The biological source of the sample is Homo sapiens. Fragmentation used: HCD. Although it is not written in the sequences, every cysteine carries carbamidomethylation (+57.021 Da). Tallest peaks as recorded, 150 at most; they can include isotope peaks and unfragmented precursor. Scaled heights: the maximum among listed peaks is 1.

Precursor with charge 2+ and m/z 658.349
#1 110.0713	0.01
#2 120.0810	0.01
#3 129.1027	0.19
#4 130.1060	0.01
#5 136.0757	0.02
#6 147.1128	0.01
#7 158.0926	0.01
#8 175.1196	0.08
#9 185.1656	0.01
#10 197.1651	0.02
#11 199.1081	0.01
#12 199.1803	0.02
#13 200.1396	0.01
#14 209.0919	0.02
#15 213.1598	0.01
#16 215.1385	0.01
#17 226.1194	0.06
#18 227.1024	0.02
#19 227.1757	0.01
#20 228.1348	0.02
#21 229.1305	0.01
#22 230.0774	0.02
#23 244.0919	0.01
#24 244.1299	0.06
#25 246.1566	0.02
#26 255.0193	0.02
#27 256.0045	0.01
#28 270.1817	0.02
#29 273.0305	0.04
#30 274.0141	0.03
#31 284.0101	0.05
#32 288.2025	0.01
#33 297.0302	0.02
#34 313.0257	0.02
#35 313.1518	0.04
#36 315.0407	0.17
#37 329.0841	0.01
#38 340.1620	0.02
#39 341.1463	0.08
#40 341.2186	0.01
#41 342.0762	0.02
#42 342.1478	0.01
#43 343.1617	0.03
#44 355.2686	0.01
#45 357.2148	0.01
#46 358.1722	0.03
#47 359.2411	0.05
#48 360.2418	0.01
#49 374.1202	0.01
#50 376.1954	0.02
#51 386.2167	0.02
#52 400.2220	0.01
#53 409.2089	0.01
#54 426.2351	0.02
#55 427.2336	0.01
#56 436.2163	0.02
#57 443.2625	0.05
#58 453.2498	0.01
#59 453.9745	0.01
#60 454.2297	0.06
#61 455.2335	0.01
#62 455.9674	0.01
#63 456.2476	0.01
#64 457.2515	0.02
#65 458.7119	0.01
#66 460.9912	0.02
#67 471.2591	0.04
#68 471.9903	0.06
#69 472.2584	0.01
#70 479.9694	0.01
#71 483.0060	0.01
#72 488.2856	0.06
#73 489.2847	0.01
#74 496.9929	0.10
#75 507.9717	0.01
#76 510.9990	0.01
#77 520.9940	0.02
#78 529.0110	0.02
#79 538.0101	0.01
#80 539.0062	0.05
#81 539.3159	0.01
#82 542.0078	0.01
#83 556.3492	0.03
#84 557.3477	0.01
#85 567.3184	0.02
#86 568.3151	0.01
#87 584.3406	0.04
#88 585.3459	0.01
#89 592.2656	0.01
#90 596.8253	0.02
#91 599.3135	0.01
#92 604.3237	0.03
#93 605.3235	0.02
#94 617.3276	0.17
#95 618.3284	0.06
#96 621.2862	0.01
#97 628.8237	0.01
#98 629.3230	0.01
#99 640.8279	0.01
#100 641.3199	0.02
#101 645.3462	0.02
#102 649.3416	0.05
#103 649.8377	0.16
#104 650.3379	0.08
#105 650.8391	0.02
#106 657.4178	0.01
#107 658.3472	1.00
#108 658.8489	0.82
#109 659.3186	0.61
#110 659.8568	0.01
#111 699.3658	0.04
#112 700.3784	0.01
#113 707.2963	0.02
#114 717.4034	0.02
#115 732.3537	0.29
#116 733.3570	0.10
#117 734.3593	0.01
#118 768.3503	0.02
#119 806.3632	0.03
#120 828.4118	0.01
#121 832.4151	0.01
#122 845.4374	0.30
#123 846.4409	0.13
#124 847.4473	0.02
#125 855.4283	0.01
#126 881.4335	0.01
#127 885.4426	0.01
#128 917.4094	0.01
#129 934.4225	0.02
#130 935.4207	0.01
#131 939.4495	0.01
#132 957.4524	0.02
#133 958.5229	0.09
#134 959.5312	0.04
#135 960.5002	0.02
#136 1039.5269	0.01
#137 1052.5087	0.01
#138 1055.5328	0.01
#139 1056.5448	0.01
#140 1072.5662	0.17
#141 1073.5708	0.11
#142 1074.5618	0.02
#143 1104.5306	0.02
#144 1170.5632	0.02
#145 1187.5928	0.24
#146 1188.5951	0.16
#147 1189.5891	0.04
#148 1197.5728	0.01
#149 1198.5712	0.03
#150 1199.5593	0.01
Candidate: KDNLIDEELAR
Estimated confidence: very high, 99%
Alternative assignments: none found
PTMs: none; Molecular formula: C55H94N16O21; Monoisotopic mass: 1314.6779 Da; Share of listed intensity explained: 68%; Backbone bonds with an ion: 10 of 10; Protein's organism: Homo sapiens
Identified fragments: y1-17 158.0926 | y1 175.1196 | int LI-28 199.1803 | int NL-28 200.1396 | b2-18 226.1194 | b2-17 227.1024 | int LI 227.1757 | int NL 228.1348 | y2-17 229.1305 | int DN 230.0774 | b2 244.1299 | y2 246.1566 | b3-18 340.1620 | b3-17 341.1463 | int NLI 341.2186 | b3-17 13C 342.1478 | int DNL 343.1617 | b3 358.1722 | y3 359.2411 | y3 13C 360.2418 | int DEE 374.1202 | a4 443.2625 | b4-18 453.2498 | b4-17 454.2297 | b4-17 13C 455.2335 | int DNLI 456.2476 | b4 471.2591 | b4 13C 472.2584 | y4 488.2856 | y4 13C 489.2847 | a5 556.3492 | a5 13C 557.3477 | b5-17 567.3184 | b5 584.3406 | b5 13C 585.3459 | y5-18 599.3135 | y5 617.3276 | y5 13C 618.3284 | parent-18^2+ 649.3416 | parent-17^2+ 649.8377 | parent-17^2+ 13C 650.3379 | parent-17^2+ 13C2 650.8391 | parent^2+ 658.3472 | parent^2+ 13C 658.8489 | b6 699.3658 | y6 732.3537 | y6 13C 733.3570 | y6 13C2 734.3593 | b7 828.4118 | y7 845.4374 | y7 13C 846.4409 | y7 13C2 847.4473 | b8-18 939.4495 | b8 957.4524 | y8 958.5229 | y8 13C 959.5312 | y9-17 1055.5328 | y9-17 13C 1056.5448 | y9 1072.5662 | y9 13C 1073.5708 | y10-17 1170.5632 | y10 1187.5928 | y10 13C 1188.5951 | y10 13C2 1189.5891